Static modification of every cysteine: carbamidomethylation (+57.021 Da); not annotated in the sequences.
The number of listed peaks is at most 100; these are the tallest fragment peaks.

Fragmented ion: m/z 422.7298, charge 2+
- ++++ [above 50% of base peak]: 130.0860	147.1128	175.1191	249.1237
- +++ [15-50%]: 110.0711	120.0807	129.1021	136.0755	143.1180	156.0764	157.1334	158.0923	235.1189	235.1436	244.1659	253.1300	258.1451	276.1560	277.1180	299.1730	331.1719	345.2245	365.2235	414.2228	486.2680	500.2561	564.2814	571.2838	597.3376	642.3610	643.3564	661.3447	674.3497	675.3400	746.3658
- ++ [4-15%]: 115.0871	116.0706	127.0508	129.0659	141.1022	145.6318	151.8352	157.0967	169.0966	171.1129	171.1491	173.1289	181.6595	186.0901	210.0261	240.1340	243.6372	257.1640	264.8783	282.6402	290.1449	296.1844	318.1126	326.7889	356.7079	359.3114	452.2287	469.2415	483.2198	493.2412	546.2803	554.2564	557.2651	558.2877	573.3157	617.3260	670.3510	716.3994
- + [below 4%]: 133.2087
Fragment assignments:
  175.12 y1 +R
  290.14 y2 +D
  486.27 y4 +PV
  243.64 y4++
  674.35 y6 +TS
  171.11 b2 +VA
  158.09 y1-NH3
  469.24 y4-NH3
  143.12 a2
  244.17 a3
Peptide call: VATSPVDR [85%]
Mods: none
Theoretical neutral mass: 843.4450 Da
Matched intensity: 17%
Bonds covered: 4 of 7
Source protein: Helicase ATP-binding domain-containing protein (Rv1179c, O50435)
Residues: 383-390
Measured neutral mass: 843.445 Da

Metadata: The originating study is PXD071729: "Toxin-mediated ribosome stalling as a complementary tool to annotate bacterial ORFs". Species of origin: Mycobacterium tuberculosis H37Rv. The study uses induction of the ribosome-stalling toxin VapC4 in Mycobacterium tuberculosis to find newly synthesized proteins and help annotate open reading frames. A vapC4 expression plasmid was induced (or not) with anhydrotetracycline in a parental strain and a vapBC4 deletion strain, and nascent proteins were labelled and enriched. The peptides result from digestion with trypsin. MS/MS acquired on Orbitrap Eclipse.